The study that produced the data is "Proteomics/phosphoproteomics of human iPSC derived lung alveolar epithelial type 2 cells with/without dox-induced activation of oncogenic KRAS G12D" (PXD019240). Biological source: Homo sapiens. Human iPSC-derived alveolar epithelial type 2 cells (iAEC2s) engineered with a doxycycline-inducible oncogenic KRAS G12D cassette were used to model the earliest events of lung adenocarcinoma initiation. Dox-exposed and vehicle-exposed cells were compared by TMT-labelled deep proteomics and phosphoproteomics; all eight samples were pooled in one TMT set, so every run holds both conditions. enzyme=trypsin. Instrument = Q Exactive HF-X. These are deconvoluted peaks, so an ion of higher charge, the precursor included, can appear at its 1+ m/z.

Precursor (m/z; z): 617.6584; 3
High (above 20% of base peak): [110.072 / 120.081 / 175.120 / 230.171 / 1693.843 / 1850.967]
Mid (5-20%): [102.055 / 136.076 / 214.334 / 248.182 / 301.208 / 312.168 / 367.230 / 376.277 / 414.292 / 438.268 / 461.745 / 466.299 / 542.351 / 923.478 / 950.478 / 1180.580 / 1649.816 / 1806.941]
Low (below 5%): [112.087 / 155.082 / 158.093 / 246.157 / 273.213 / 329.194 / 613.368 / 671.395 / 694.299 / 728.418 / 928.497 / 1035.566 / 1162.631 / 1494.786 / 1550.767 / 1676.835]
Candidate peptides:
* [+229.1629]-ALQEGAEIVVC[+57.0215]TPGR plus a sodium ion in place of a proton (+21.982 Da), site not determined [high, 90%]
Protein: ATP-dependent RNA helicase DDX42 (DDX42, Q86XP3)
Position in protein: 372-386
Organism: Homo sapiens
Measured neutral mass: 1849.953 Da
Fragment ions:
y1: 175.12
y3: 329.19
y11: 1180.58
y14: 1550.77
b1: 301.21
b2: 414.29
b3: 542.35
b4: 671.40
b5: 728.42
b7: 950.48
b9: 1162.63
y1-NH3: 158.09
y3-NH3: 312.17
a1: 273.21
parent: 1850.97
imm(E): 102.06
imm(R-NH3): 112.09
tag ion: 230.17